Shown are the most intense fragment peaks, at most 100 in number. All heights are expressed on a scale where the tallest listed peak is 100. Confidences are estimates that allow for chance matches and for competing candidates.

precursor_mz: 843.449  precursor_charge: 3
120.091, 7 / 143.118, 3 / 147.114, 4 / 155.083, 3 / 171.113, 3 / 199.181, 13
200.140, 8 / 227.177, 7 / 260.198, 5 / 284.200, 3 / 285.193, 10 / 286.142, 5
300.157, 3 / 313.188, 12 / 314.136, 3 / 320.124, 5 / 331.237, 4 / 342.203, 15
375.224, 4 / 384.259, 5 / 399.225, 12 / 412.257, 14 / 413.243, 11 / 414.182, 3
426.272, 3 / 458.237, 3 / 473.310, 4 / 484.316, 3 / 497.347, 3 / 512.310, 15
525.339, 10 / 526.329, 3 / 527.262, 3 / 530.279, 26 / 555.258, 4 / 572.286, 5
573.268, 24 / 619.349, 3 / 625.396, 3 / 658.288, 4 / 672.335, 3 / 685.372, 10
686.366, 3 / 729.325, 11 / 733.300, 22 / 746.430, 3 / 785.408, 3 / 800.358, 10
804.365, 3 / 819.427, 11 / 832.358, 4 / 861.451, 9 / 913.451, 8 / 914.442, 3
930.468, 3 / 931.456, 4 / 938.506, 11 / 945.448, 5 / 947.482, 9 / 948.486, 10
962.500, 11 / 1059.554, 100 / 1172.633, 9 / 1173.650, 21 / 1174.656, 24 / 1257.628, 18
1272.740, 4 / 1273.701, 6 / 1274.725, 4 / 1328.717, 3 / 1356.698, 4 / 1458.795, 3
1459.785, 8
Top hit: AAGIVIC(cam)PGVGFDVIPTDC(cam)IAAALK (99%)
Chemical formula: C113H186N28O33S2; Bonds covered: 15 of 24; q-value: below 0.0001; Organism: Brucella abortus; Precursor neutral mass: 2527.325 Da
Assignments:
mz,ion
147.114,y1
260.198,y2
285.193,a4
313.188,b4
314.136,int PTD
320.124,int GFD
331.237,y3
384.259,y4-H2O
412.257,b5
414.182,int C(cam)PGV
458.237,int PGVGF
473.310,y5
497.347,a6
525.339,b6
530.279,y10^2
573.268,int PGVGFD
658.288,int PTDC(cam)IA
685.372,b7
746.430,y7
861.451,y8
938.506,b10
962.500,y9
1059.554,y10
1172.633,y11
1257.628,b13
1356.698,b14
Likely interfering peptide: LLDAVLLQAEMLDLK [z=2] - b2 227.177, b3 342.203, y3 375.224, b4 413.243, b5 512.310, y5 619.349, b6 625.396, y7 819.427, y8 947.482, y10 1173.650, y13 1458.795

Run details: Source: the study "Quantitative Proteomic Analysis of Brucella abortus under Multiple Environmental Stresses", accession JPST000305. Species: Brucella abortus. Brucella abortus was exposed for 3 h to seven single stresses (serum, nutrient starvation, acid/heat/salt/osmotic, peroxide/nitric oxide, oxygen deficiency, iron limitation, polymyxin B) and a combined multi-stress, then compared with a control grown in tryptic soy broth. Label-free proteomics quantified the proteome changes, with two biological and two technical replicates per condition. Recorded for this sample: strain: 104-M; material: cells. Enzyme used for proteolysis: trypsin. Tandem mass spectra were obtained on Q Exactive.